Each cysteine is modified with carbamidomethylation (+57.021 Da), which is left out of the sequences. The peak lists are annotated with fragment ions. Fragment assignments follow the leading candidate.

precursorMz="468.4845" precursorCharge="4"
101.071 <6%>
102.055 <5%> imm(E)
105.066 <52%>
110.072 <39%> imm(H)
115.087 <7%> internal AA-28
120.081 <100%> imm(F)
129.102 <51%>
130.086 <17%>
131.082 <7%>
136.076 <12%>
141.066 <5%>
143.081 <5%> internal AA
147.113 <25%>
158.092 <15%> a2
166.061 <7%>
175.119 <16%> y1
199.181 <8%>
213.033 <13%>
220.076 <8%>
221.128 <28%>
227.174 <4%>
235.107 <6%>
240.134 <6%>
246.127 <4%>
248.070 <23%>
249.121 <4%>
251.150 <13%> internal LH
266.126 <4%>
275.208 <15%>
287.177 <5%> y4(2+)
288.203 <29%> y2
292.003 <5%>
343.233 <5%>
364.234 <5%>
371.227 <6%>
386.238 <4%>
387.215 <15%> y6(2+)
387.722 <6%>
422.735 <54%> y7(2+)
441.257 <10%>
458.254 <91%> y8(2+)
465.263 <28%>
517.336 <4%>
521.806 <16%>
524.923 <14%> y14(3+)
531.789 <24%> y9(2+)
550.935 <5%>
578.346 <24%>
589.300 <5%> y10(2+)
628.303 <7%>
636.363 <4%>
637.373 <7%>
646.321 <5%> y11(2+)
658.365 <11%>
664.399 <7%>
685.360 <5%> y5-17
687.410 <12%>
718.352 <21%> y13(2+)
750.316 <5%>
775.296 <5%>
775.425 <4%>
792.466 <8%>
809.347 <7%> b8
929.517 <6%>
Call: NALHGSNDFAAAEREIR
Posterior probability: 99%
Runners-up: none close
Mods: none
Mass error: +0.4 ppm
Bond coverage: 11 of 16
Species: Homo sapiens
Order not shown by the fragments: N1-L3, G5-S6, A12-E13, R14-E15

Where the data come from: Organism: Homo sapiens. Sample details: material: ejaculated spermatozoa. The protein sample was treated with trypsin for digestion. Note that fragmentation was by HCD.